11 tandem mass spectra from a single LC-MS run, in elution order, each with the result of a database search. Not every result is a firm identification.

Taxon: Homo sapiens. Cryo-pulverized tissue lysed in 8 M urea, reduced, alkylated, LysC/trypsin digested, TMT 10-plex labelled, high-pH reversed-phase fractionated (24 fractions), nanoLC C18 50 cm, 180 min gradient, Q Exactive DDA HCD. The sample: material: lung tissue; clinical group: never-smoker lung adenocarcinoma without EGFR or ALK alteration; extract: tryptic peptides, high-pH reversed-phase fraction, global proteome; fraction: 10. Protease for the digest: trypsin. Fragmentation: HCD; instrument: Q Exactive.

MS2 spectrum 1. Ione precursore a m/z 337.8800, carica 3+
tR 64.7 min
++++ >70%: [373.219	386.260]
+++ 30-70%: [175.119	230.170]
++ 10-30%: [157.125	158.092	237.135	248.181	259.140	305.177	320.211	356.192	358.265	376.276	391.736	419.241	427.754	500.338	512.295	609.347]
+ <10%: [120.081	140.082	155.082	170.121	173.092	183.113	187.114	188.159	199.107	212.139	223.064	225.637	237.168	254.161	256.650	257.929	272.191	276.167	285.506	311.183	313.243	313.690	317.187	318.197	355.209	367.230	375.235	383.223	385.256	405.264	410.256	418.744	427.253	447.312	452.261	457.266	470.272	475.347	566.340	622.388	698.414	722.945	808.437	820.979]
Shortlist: {"[+229.1629]-GVRPPTR": 0.35}
Fragment assignments:
* 158.092 = y1-NH3
* 175.119 = y1
* 187.114 = y3²⁺
* 199.107 = internal PT
* 230.170 = intact tag
* 254.161 = internal RP
* 259.140 = y2-NH3
* 276.167 = y2
* 305.177 = y5-NH3²⁺
* 313.690 = y5²⁺
* 320.211 = b4²⁺
* 355.209 = y3-H2O
* 356.192 = y3-NH3
* 358.265 = a2
* 373.219 = y3
* 386.260 = b2
* 410.256 = b6-H2O²⁺
* 452.261 = y4-H2O
* 470.272 = y4
* 609.347 = y5-NH3
* 622.388 = b4-NH3

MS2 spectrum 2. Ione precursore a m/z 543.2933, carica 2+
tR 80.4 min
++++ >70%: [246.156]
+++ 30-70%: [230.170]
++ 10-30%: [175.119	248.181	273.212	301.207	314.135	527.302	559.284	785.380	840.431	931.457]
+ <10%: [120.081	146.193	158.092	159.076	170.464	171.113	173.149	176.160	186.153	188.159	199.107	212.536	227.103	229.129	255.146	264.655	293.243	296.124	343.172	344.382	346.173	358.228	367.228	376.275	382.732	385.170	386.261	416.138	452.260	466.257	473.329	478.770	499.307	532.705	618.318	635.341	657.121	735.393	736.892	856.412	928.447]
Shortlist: {"[+229.1629]-APEPTDAR": 0.35}
Fragment assignments:
* 158.092 = y1-NH3
* 171.113 = internal PT-CO
* 175.119 = y1
* 199.107 = internal PT
* 227.103 = internal PE
* 229.129 = y2-NH3
* 230.170 = intact tag
* 246.156 = y2
* 273.212 = a1
* 296.124 = internal PTD-H2O
* 301.207 = b1
* 314.135 = internal PTD
* 343.172 = y3-H2O
* 385.170 = internal PTDA
* 499.307 = a3
* 527.302 = b3
* 559.284 = y5
* 785.380 = y7
* 840.431 = b6

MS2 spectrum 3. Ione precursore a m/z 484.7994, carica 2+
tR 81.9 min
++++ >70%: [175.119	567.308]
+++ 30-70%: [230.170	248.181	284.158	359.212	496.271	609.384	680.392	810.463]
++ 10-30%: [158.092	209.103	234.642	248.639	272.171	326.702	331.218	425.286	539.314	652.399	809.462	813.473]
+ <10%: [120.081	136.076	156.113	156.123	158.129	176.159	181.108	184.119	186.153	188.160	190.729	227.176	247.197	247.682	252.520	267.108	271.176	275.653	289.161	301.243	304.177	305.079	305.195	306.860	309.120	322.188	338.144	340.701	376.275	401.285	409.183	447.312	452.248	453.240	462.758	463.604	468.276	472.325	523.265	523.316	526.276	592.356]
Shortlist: no reliable match

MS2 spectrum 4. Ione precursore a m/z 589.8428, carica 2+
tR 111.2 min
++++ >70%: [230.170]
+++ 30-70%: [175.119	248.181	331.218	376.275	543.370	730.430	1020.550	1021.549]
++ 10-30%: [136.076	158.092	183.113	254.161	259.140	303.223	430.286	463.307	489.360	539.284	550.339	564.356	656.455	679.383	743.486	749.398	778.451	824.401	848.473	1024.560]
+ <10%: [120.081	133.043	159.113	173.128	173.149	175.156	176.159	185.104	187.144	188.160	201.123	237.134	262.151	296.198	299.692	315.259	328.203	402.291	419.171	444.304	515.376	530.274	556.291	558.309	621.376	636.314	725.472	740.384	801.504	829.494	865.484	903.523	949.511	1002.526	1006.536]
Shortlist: {"[+229.1629]-TLVLSM[+15.9949]NR": 0.80}
Fragment assignments:
* 158.092 = y1-NH3
* 175.119 = y1
* 230.170 = intact tag
* 303.223 = a1
* 331.218 = b1
* 419.171 = y3-NH3
* 444.304 = b2
* 515.376 = a3
* 543.370 = b3
* 636.314 = y5
* 656.455 = b4
* 725.472 = b5-H2O
* 743.486 = b5
* 848.473 = y7

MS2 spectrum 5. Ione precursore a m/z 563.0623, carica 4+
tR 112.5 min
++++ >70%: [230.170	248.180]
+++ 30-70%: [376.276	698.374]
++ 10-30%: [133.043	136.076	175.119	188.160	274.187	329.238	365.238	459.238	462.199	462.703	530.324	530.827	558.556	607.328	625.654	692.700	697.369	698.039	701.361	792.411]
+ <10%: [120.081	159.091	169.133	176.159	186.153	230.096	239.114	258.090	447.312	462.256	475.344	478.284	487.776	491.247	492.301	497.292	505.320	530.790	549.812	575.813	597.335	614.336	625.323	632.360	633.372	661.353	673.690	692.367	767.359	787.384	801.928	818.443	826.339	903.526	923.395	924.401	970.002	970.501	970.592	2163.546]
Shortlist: no peptide assigned

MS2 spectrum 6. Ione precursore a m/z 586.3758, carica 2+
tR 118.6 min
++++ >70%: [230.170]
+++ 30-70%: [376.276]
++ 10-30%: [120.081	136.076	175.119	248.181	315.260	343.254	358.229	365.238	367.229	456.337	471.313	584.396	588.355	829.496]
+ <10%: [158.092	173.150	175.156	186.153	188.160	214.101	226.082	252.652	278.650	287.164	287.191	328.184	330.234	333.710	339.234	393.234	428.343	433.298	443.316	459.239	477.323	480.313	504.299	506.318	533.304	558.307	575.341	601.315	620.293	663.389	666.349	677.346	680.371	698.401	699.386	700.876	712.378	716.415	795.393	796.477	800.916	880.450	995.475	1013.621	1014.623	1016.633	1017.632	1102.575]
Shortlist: no peptide assigned

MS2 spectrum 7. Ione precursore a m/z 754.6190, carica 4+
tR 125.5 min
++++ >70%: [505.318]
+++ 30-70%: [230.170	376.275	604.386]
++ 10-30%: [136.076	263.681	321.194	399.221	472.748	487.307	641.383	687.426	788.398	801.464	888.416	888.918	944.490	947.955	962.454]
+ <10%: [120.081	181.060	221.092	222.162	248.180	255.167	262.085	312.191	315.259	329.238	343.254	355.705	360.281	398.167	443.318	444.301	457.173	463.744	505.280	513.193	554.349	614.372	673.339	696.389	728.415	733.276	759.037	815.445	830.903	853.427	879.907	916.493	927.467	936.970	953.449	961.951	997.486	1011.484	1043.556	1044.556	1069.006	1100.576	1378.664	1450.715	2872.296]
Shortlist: unknown

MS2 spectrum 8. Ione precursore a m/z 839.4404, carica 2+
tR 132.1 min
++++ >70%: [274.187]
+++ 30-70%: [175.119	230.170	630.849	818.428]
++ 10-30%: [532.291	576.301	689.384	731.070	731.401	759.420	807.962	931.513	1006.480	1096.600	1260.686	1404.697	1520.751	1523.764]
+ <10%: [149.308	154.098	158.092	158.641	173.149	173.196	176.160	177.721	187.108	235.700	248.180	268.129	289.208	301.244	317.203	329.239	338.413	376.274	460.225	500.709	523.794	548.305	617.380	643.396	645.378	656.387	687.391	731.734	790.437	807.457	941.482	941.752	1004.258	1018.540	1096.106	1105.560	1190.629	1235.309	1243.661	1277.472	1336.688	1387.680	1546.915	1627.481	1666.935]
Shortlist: {"[+229.1629]-STNLNC[+57.0215]SVIADVR": 0.85}
Fragment assignments:
* 158.092 = y1-NH3
* 175.119 = y1
* 230.170 = intact tag
* 274.187 = y2
* 289.208 = a1
* 317.203 = b1
* 460.225 = internal C[+57.0215]SVI
* 532.291 = b3
* 617.380 = a4
* 645.378 = b4
* 759.420 = b5
* 1006.480 = b7
* 1105.560 = b8
* 1387.680 = b11-NH3
* 1404.697 = b11

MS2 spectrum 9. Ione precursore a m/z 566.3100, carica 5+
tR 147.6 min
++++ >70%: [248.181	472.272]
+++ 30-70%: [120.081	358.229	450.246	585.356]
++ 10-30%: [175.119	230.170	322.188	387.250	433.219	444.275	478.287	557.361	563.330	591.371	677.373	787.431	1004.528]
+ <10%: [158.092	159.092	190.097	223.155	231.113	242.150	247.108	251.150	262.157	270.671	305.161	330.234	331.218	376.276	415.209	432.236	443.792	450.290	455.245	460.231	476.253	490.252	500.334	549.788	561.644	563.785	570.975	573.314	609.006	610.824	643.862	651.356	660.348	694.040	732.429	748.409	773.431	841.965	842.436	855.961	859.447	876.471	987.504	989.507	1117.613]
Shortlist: none found

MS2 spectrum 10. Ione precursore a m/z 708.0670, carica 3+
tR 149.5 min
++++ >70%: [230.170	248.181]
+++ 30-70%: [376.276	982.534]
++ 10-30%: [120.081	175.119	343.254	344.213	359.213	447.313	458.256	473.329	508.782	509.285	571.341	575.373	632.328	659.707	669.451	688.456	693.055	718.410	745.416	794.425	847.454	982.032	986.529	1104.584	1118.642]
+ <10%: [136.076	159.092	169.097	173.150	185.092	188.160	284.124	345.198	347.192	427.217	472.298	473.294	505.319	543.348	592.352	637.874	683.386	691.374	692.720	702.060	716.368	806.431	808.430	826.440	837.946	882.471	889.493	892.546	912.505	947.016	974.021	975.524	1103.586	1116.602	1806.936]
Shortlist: unidentified

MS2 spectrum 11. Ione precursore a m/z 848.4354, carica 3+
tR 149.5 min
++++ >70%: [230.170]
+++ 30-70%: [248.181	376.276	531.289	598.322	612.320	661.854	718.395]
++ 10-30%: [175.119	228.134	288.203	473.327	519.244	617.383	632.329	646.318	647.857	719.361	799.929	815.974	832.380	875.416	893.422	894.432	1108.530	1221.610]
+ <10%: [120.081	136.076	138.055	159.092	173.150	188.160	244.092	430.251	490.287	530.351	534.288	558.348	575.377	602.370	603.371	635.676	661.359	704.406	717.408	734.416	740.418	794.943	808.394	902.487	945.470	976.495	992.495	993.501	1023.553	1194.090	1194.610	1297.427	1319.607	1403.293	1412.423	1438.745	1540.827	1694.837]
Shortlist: none found